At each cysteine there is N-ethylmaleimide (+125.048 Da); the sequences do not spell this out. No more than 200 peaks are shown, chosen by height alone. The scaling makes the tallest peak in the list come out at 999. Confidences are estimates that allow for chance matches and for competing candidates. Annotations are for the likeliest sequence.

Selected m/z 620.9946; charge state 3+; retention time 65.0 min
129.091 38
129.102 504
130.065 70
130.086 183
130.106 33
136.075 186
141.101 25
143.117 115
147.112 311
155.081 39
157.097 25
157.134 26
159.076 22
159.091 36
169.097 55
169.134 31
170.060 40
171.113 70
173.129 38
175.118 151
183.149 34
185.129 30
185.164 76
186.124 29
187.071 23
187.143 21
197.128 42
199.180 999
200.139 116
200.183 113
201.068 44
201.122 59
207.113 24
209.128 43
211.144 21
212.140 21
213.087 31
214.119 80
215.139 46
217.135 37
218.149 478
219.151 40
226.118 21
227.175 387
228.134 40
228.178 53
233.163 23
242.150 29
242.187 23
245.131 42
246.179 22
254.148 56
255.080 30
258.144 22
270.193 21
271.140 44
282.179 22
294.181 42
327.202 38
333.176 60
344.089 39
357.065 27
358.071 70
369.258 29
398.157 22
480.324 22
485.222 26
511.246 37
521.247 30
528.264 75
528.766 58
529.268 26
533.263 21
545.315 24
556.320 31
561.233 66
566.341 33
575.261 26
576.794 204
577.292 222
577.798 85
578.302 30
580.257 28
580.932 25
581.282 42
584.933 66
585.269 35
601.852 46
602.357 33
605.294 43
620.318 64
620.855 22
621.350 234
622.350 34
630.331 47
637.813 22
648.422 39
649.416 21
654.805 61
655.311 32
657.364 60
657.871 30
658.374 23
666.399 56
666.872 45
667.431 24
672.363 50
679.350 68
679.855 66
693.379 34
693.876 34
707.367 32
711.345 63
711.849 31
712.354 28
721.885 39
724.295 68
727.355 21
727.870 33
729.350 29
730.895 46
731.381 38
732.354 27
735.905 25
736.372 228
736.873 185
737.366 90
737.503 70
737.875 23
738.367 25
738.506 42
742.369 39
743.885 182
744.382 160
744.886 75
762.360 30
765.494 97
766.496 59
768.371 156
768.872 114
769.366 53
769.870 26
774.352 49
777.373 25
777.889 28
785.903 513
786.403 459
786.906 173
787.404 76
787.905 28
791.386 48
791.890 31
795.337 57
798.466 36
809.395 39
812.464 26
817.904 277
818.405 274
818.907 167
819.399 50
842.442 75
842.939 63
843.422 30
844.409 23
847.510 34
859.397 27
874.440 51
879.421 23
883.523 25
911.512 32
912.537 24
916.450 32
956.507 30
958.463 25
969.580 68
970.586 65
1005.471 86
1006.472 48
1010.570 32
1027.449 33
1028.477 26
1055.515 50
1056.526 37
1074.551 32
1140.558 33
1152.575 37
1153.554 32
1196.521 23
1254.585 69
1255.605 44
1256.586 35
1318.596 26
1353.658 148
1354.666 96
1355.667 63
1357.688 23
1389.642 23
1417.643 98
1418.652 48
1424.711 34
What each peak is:
a2 199.180
y13-CH4SO(2+) 785.903
y1-H2O 129.102
y2 218.149
y13-CH4SO(2+)+i 786.403
b2 227.175
y1 147.112
y13(2+) 817.904
y13(2+)+i 818.405
y12-CH4SO(2+) 736.372
immonium Y 136.075
y12-CH4SO(2+)+i 736.873
y1-NH3 130.086
y13-CH4SO(2+)+2i 786.906
y13(2+)+2i 818.907
y12(2+) 768.371
y2-H2O 200.139
y12(2+)+i 768.872
a2+i 200.183
y8 1005.471
y13-CH4SO(2+)+3i 787.404
y14-CH4SO(2+) 842.442
y5 724.295
y11-CH4SO(2+) 679.350
y4 561.233
y11-CH4SO(2+)+i 679.855
y11(2+) 711.345
y14-CH4SO(2+)+i 842.939
y10(2+) 654.805
y3 333.176
y2-NH3 201.122
y6 795.337
b2+i 228.178
y14(2+) 874.440
y8+i 1006.472
y9(2+) 581.282
y2+i 219.151
y13-NH3(2+) 809.395
internal IVN 327.202
y1-H2O+i 130.106
y10(2+)+i 655.311
y11(2+)+i 711.849
y11(2+)+2i 712.354
y11-CH4SO 1357.688
internal PLA 282.179
First choice: LIVNLM[+15.9949]RPLAYCDAK (very strong, 99%)
Modifications: oxidation on M6 | Molecular formula: C83H137N21O23S2 | Calculated mass: 1859.9638 Da | Explained intensity: 50% | Cleavages seen: 13 of 14 | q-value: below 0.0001 | Order taken from the database: P8-L9

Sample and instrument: Derived from Rattus norvegicus. Sample details: material: cardiac mitochondria; treatment: ex vivo ischemia-reperfusion; medium: hyperglycemic Krebs-Henseleit buffer. Proteins were digested with trypsin. Acquisition was done on Q Exactive HF.